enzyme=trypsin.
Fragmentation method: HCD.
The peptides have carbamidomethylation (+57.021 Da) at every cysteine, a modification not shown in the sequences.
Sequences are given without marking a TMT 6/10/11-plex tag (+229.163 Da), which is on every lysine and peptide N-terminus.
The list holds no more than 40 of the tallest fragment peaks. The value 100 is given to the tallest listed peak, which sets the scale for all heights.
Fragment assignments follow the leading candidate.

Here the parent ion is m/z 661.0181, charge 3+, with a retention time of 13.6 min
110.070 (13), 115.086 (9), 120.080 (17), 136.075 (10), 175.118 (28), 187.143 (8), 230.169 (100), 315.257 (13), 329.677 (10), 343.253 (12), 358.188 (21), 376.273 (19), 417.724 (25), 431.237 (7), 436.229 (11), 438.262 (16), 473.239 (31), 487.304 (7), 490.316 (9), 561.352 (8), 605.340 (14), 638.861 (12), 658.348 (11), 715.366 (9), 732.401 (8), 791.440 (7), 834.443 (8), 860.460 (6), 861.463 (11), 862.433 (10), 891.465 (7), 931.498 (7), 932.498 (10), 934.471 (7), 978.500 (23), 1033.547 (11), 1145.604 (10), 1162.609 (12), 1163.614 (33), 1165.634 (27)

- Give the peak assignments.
  110.070 is H immonium; 120.080 is F immonium; 136.075 is Y immonium; 230.169 is cleaved tag; 329.677 is b4(2+); 358.188 is b5(2+); 376.273 is y1; 438.262 is b2; 473.239 is b7-H2O(2+); 490.316 is y2; 561.352 is y3; 658.348 is b4; 715.366 is b5; 791.440 is y5; 834.443 is a6; 862.433 is b6

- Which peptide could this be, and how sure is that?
  AHYGGFTVQTEANK
ID confidence: near certain
Could also be: none

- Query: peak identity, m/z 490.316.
  Peak m/z 490.316 -> y2: the last 2 residues (NK), charge 1+.